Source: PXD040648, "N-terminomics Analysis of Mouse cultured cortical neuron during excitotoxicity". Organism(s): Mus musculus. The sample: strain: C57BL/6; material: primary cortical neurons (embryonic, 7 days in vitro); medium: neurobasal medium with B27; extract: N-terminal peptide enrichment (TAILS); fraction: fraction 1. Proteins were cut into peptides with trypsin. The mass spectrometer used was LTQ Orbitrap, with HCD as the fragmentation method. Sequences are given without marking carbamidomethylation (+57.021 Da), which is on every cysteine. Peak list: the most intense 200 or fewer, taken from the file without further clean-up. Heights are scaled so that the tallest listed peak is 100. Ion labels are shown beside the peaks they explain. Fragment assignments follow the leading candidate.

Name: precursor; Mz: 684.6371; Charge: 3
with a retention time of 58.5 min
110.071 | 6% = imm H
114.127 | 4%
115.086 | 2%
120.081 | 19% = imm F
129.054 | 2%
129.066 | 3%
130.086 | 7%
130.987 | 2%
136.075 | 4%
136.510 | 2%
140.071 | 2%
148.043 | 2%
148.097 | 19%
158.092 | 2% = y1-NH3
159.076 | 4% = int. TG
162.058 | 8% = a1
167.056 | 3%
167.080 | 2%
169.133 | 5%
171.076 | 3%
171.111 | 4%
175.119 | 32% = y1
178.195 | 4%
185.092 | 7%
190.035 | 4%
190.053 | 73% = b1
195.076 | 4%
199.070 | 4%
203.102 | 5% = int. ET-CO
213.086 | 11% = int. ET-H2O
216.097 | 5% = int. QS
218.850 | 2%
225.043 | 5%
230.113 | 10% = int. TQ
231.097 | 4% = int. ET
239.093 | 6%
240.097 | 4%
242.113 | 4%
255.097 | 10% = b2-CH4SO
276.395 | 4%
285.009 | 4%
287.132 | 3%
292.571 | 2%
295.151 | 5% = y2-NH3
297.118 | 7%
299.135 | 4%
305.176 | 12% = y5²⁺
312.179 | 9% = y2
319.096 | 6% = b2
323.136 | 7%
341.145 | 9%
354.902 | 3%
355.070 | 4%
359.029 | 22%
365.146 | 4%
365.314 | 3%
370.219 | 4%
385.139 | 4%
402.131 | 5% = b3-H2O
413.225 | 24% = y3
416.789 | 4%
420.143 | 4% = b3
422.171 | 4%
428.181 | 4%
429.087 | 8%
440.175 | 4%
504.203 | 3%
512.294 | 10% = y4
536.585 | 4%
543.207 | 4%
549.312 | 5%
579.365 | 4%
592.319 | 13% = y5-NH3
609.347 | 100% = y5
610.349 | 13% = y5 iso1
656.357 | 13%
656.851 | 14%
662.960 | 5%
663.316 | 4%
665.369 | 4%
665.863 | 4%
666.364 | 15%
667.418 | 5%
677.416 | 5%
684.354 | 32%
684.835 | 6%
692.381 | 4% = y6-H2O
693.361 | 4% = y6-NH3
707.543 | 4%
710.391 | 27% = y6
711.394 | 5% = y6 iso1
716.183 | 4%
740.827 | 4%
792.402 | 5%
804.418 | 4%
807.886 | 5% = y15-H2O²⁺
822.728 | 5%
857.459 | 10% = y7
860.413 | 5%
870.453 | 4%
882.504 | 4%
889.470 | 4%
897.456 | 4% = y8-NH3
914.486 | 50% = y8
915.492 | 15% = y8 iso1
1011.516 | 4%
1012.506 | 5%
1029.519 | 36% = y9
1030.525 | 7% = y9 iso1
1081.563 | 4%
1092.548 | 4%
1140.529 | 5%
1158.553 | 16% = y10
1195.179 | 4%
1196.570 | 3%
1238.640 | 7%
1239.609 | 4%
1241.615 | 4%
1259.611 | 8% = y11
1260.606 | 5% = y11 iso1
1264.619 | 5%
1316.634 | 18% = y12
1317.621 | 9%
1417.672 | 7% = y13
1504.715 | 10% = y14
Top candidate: [Acetyl]-M[Oxidation]ETQSTGTEDGFTPVTHR [99%]
PTMs: acetylation on the N-terminus and oxidation on M1
Calculated mass: 2050.8902 Da
Share of listed intensity explained: 58%
Bonds covered: 17 of 17
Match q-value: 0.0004
Source protein: RNA-binding protein PNO1 (Pno1, Q9CPS7)
Measured neutral mass: 2050.889 Da